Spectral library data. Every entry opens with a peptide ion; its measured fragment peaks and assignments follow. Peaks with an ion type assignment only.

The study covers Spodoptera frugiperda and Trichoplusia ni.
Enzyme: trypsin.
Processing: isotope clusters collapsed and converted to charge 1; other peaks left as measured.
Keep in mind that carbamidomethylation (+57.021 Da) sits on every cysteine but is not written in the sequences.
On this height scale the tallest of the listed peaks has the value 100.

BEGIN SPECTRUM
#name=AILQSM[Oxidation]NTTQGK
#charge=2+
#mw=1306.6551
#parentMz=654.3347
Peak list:
* 129.102 / 18 [y1-H2O]
* 130.087 / 6 [y1-NH3]
* 147.113 / 11 [y1]
* 157.134 / 100 [a2]
* 185.129 / 74 [b2]
* 186.124 / 7 [y2-H2O]
* 187.108 / 3 [y2-NH3]
* 188.102 / 2 [internal QS-CO]
* 198.087 / 3 [internal QS-H2O]
* 199.181 / 4 [internal IL-CO]
* 204.135 / 29 [y2]
* 212.103 / 2 [internal TQ-H2O]
* 216.098 / 8 [internal QS]
* 227.176 / 2 [internal IL]
* 230.115 / 2 [internal TQ]
* 235.075 / 3 [internal SM[Oxidation]]
* 242.150 / 26 [internal LQ]
* 262.085 / 3 [internal M[Oxidation]N]
* 298.213 / 11 [b3]
* 311.171 / 2 [internal LQS-H2O]
* 314.182 / 8 [y3-H2O]
* 315.166 / 12 [y3-NH3]
* 329.182 / 3 [internal LQS]
* 332.193 / 15 [y3]
* 349.117 / 2 [internal SM[Oxidation]N]
* 363.133 / 2 [internal QSM[Oxidation]]
* 433.242 / 18 [y4]
* 450.164 / 3 [internal SM[Oxidation]NT]
* 534.289 / 10 [y5]
* 631.309 / 4 [y6-NH3]
* 648.331 / 15 [y6]
* 731.372 / 7 [y7-CH4SO]
* 795.367 / 9 [y7]
* 818.401 / 37 [y8-CH4SO]
* 864.392 / 3 [y8-H2O]
* 865.374 / 4 [y8-NH3]
* 882.400 / 41 [y8]
* 946.460 / 9 [y9-CH4SO]
* 992.448 / 18 [y9-H2O]
* 993.432 / 11 [y9-NH3]
* 1010.458 / 10 [y9]
* 1059.542 / 13 [y10-CH4SO]
* 1123.543 / 9 [y10]
END SPECTRUM
Confidence: 99%

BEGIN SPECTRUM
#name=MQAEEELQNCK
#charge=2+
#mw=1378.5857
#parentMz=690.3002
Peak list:
* 129.102 / 28 [y1-H2O]
* 130.087 / 11 [y1-NH3]
* 133.043 / 14 [immonium C(cam)]
* 147.113 / 18 [y1]
* 172.108 / 8 [internal QA-CO]
* 173.092 / 6 [internal AE-CO]
* 183.077 / 6 [internal AE-H2O]
* 200.103 / 10 [internal QA]
* 201.087 / 14 [internal AE]
* 232.112 / 6 [a2]
* 241.082 / 11 [internal EE-H2O]
* 242.150 / 7 [internal LQ]
* 243.080 / 45 [b2-NH3]
* 243.108 / 6 [internal QN]
* 259.093 / 19 [internal EE]
* 260.106 / 100 [b2]
* 275.081 / 10 [internal NC]
* 289.135 / 8 [y2-H2O]
* 307.143 / 39 [y2]
* 312.120 / 7 [internal AEE-H2O]
* 314.117 / 5 [b3-NH3]
* 329.146 / 4 [internal QAE]
* 330.130 / 8 [internal AEE]
* 331.144 / 32 [b3]
* 370.125 / 9 [internal EEE-H2O]
* 388.135 / 8 [internal EEE]
* 403.136 / 4 [internal QNC]
* 404.161 / 23 [y3-NH3]
* 421.187 / 60 [y3]
* 459.175 / 17 [internal AEEE]
* 531.235 / 14 [y4-H2O]
* 532.219 / 33 [y4-NH3]
* 549.245 / 26 [y4]
* 645.305 / 5 [y5-NH3]
* 662.330 / 37 [y5]
* 773.363 / 5 [y6-H2O]
* 774.346 / 5 [y6-NH3]
* 791.373 / 24 [y6]
* 902.407 / 6 [y7-H2O]
* 903.389 / 4 [y7-NH3]
* 920.417 / 28 [y7]
* 1031.448 / 11 [y8-H2O]
* 1049.457 / 26 [y8]
* 1103.471 / 9 [y9-NH3]
* 1120.494 / 70 [y9]
* 1230.542 / 14 [y10-H2O]
* 1231.528 / 12 [y10-NH3]
END SPECTRUM
Confidence: 99%

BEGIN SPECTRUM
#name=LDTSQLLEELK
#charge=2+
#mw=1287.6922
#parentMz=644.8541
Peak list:
* 129.102 / 82 [y1-H2O]
* 130.086 / 50 [y1-NH3]
* 147.113 / 100 [y1]
* 201.123 / 81 [a2]
* 229.118 / 94 [b2]
* 260.197 / 45 [y2]
* 311.173 / 11 [internal SQL-H2O]
* 312.157 / 11 [b3-H2O]
* 329.182 / 16 [internal SQL]
* 330.168 / 11 [b3]
* 371.229 / 17 [y3-H2O]
* 372.176 / 36 [internal LEE]
* 389.240 / 20 [y3]
* 430.231 / 9 [internal TSQL]
* 485.263 / 19 [internal LLEE]
* 500.269 / 10 [y4-H2O]
* 518.284 / 32 [y4]
* 545.256 / 10 [b5]
* 631.368 / 53 [y5]
* 744.453 / 56 [y6]
* 855.486 / 21 [y7-NH3]
* 872.508 / 15 [y7]
* 959.546 / 36 [y8]
* 1060.587 / 31 [y9]
* 1175.619 / 19 [y10]
END SPECTRUM
Confidence: 99%

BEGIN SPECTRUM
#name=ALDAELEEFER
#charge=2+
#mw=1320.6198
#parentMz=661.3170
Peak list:
* 120.081 / 67 [immonium F]
* 157.134 / 100 [a2]
* 158.092 / 7 [y1-NH3]
* 159.077 / 15 [internal DA-CO]
* 173.092 / 5 [internal AE-CO]
* 175.119 / 41 [y1]
* 185.129 / 41 [b2]
* 187.072 / 13 [internal DA]
* 201.087 / 17 [internal AE]
* 201.123 / 21 [internal LD-CO]
* 215.139 / 5 [internal EL-CO]
* 229.118 / 14 [internal LD]
* 243.133 / 9 [internal EL]
* 249.123 / 4 [internal EF-CO]
* 277.118 / 8 [internal EF]
* 282.144 / 8 [b3-H2O]
* 300.154 / 39 [b3]
* 304.163 / 6 [y2]
* 316.113 / 15 [internal DAE]
* 429.199 / 5 [internal LDAE]
* 434.203 / 4 [y3-NH3]
* 451.230 / 16 [y3]
* 580.273 / 22 [y4]
* 709.315 / 31 [y5]
* 822.399 / 47 [y6]
* 933.427 / 8 [y7-H2O]
* 951.441 / 25 [y7]
* 1022.479 / 34 [y8]
* 1137.506 / 54 [y9]
END SPECTRUM
Confidence: 99%

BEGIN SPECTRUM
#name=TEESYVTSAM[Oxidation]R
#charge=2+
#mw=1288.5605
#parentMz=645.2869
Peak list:
* 112.087 / 3 [immonium R-NH3]
* 136.076 / 33 [immonium Y]
* 141.065 / 4 [internal SA-H2O]
* 158.093 / 4 [y1-NH3]
* 159.076 / 5 [internal SA]
* 171.076 / 4 [internal TS-H2O]
* 173.128 / 3 [internal VT-CO]
* 175.119 / 26 [y1]
* 189.087 / 4 [internal TS]
* 199.071 / 7 [internal ES-H2O]
* 201.123 / 4 [internal VT]
* 203.102 / 100 [a2]
* 213.087 / 11 [b2-H2O]
* 217.082 / 6 [internal ES]
* 223.107 / 5 [internal SY-CO]
* 231.097 / 91 [b2]
* 241.082 / 8 [internal EE-H2O]
* 251.102 / 6 [internal SY]
* 259.094 / 7 [internal EE]
* 322.153 / 3 [y2]
* 329.191 / 4 [y3-CH4SO]
* 342.129 / 7 [b3-H2O]
* 360.140 / 16 [b3]
* 362.135 / 7 [internal ESY-H2O]
* 380.145 / 3 [internal ESY]
* 393.191 / 4 [y3]
* 416.226 / 13 [y4-CH4SO]
* 429.160 / 10 [b4-H2O]
* 447.170 / 5 [b4]
* 480.224 / 15 [y4]
* 517.273 / 50 [y5-CH4SO]
* 581.270 / 53 [y5]
* 592.222 / 3 [b5-H2O]
* 616.341 / 50 [y6-CH4SO]
* 680.338 / 31 [y6]
* 779.403 / 34 [y7-CH4SO]
* 843.403 / 13 [y7]
* 866.436 / 55 [y8-CH4SO]
* 912.419 / 3 [y8-H2O]
* 930.433 / 21 [y8]
* 995.478 / 61 [y9-CH4SO]
* 1041.461 / 4 [y9-H2O]
* 1059.476 / 17 [y9]
END SPECTRUM
Confidence: 99%